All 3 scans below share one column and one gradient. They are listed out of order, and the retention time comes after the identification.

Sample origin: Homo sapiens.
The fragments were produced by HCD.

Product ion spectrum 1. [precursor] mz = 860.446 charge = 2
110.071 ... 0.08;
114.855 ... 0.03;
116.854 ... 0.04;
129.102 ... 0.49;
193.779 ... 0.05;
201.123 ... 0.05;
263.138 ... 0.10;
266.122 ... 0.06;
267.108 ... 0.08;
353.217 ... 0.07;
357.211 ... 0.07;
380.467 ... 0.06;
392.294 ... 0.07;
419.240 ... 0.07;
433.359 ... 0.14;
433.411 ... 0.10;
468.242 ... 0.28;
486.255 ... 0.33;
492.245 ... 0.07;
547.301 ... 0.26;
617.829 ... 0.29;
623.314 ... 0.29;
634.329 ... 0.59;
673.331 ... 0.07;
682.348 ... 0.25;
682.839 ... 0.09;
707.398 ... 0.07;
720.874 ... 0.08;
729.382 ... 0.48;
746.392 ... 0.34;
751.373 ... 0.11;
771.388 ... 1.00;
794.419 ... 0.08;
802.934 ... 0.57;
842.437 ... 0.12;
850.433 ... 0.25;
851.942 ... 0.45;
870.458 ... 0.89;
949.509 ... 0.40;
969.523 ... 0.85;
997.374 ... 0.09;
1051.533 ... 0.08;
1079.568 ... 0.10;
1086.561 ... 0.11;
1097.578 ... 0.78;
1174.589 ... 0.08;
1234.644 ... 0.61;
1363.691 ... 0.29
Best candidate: DLKEHQVVHSGARPF
Confidence: high, 99%
Not ruled out: none in contention
Fragment matches:
- y2, 263.138
- y3, 419.240
- y5, 547.301
- y6, 634.329
- y7, 771.388
- y8, 870.458
- y9, 969.523
- y10, 1097.578
- y11, 1234.644
- y11++, 617.829
- y12, 1363.691
- y12++, 682.348
- y13++, 746.392
- y14++, 802.934
- b3, 357.211
- b4, 486.255
- b5, 623.314
- b6, 751.373
- b7, 850.433
- b8, 949.509
- b9, 1086.561
- b13++, 729.382
- y10-H2O, 1079.568
- y14-NH3++, 794.419
- b4-H2O, 468.242
- b13-NH3++, 720.874
- a2, 201.123
- precursor-NH3++, 851.942
- internal HQ, 266.122
- internal EH, 267.108
- imm(H), 110.071
Eluted at 27.6 min

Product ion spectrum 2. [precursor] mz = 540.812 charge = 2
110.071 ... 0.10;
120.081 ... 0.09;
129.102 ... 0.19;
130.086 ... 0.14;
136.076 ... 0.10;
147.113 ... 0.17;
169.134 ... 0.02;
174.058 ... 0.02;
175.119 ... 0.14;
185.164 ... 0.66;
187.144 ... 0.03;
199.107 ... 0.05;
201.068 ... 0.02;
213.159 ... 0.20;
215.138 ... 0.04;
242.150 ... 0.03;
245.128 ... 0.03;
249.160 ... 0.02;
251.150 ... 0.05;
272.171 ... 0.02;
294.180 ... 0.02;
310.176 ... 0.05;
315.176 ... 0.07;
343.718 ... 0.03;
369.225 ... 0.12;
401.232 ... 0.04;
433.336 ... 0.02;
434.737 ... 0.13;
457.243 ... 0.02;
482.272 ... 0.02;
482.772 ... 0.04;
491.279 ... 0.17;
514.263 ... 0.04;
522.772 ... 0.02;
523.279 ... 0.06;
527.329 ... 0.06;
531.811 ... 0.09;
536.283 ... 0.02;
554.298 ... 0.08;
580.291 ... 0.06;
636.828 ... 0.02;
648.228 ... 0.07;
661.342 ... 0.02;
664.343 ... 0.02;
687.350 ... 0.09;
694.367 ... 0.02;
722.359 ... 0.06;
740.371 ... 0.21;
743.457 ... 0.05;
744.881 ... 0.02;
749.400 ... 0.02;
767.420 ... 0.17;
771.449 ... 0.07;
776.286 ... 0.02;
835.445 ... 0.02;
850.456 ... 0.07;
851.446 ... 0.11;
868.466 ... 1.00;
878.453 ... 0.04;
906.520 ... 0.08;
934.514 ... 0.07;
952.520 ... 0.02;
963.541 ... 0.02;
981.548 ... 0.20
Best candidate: VLTGRPFYK
Confidence: high, 99%
Not ruled out: none in contention
Fragment matches:
- y1, 147.113
- y2, 310.176
- y3, 457.243
- y4, 554.298
- y6, 767.420
- y7, 868.466
- y7++, 434.737
- y8, 981.548
- y8++, 491.279
- b2, 213.159
- b5, 527.329
- b7, 771.449
- b8, 934.514
- y1-H2O, 129.102
- y1-NH3, 130.086
- y4-H2O, 536.283
- y7-H2O, 850.456
- y7-NH3, 851.446
- y8-H2O, 963.541
- y8-H2O++, 482.272
- a2, 185.164
- a7, 743.457
- a8, 906.520
- precursor-H2O++, 531.811
- internal LT-CO, 187.144
- internal LT, 215.138
- internal PF, 245.128
- internal TGR, 315.176
- internal RPF, 401.232
- imm(F), 120.081
- imm(Y), 136.076
Eluted at 33.4 min

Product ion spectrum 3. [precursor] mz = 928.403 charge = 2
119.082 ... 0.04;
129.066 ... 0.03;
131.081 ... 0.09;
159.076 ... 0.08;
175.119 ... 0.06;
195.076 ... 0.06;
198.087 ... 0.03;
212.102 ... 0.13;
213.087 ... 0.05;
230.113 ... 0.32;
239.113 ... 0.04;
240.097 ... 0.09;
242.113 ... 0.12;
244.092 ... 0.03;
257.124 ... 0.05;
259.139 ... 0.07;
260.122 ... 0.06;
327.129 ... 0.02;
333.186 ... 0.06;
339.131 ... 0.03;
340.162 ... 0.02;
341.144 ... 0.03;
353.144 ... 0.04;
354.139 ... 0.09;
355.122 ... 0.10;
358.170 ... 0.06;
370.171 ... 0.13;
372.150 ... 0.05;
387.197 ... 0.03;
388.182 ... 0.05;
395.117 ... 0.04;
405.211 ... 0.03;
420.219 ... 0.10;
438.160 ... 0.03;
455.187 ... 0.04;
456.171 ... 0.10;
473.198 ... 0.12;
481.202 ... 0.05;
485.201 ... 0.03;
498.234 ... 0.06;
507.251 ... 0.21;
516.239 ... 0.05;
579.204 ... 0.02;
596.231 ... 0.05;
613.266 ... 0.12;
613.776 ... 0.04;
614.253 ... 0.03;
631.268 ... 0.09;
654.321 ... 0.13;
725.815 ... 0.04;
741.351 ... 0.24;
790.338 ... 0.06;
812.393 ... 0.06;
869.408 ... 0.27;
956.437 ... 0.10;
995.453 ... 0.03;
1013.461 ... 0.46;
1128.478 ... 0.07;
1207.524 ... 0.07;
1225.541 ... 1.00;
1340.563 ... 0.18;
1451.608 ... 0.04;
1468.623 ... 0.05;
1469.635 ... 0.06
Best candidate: SATQQDPDGSGASFSSSAR
Confidence: high, 99%
Not ruled out: none in contention
Fragment matches:
- y1, 175.119
- y3, 333.186
- y4, 420.219
- y5, 507.251
- y6, 654.321
- y7, 741.351
- y8, 812.393
- y9, 869.408
- y10, 956.437
- y11, 1013.461
- y12, 1128.478
- y13, 1225.541
- y13++, 613.266
- y14, 1340.563
- y15, 1468.623
- b2, 159.076
- b3, 260.122
- b4, 388.182
- b5, 516.239
- b6, 631.268
- y11-H2O, 995.453
- y13-H2O, 1207.524
- y15-NH3, 1451.608
- y15-H2O++, 725.815
- y16-NH3++, 790.338
- b3-H2O, 242.113
- b4-H2O, 370.171
- b5-H2O, 498.234
- a2, 131.081
- internal GA, 129.066
- internal TQ-H2O, 212.102
- internal DP, 213.087
- internal TQ, 230.113
- internal QD, 244.092
- internal QQ, 257.124
- internal TQQ-H2O, 340.162
- internal QDP, 341.144
- internal TQQ, 358.170
- internal QQD, 372.150
- internal QDPD, 456.171
- internal TQQD, 473.198
- internal PDGSGA, 485.201
- y15 M+1, 1469.635
Eluted at 25.2 min